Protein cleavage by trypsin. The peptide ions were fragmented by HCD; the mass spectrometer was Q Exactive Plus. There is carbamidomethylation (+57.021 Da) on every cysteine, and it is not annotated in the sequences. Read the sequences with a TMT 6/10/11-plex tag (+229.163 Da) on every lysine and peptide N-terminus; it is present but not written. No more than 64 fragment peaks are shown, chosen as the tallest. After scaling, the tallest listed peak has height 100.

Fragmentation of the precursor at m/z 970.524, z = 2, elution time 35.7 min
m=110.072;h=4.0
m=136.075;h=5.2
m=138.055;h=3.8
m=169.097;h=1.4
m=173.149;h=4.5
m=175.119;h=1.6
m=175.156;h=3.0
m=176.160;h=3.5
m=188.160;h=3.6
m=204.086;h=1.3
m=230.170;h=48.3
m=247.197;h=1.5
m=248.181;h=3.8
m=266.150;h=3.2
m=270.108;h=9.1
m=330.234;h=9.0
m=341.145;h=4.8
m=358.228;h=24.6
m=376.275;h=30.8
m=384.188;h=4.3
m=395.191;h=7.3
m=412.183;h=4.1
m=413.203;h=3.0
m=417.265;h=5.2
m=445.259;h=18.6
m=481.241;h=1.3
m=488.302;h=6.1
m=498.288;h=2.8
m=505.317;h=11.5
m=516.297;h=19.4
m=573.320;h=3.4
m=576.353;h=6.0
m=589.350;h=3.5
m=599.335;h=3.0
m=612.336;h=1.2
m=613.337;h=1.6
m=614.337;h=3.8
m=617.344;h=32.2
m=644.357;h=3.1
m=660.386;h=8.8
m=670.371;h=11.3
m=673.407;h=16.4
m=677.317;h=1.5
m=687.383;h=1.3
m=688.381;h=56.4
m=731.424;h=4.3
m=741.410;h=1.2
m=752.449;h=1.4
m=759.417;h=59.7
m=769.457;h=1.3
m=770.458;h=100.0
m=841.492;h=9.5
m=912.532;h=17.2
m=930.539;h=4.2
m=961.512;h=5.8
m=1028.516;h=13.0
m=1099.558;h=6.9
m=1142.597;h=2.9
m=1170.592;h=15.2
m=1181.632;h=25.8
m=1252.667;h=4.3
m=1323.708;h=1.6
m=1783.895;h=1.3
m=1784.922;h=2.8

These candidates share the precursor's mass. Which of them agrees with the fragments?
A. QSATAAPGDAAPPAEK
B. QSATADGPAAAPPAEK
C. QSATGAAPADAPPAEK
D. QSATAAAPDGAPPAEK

A
Matched b and y ions stand at 19 for A, 17 for B, 13 for C and 17 for D.

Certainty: very high, 99%
Fragment assignments:
169.10	int(AP)
230.17	tag ion
266.15	int(APP)
270.11	int(PGD)
330.23	a1
341.15	int(APGD)
358.23	b1
376.28	y1
395.19	int(PPAE)
412.18	int(PGDAA)
417.27	a2
445.26	b2
488.30	a3
498.29	b3-H2O
505.32	y2
516.30	b3
576.35	y3
589.35	a4
599.34	b4-H2O
617.34	b4
660.39	a5
670.37	b5-H2O
673.41	y4
688.38	b5
731.42	a6
741.41	b6-H2O
752.45	y5-H2O
759.42	b6
770.46	y5
841.49	y6
912.53	y7
961.51	precursor-H2O++
1028.52	b9
1099.56	b10
1142.60	a11
1170.59	b11
1181.63	y10
1252.67	y11
1323.71	y12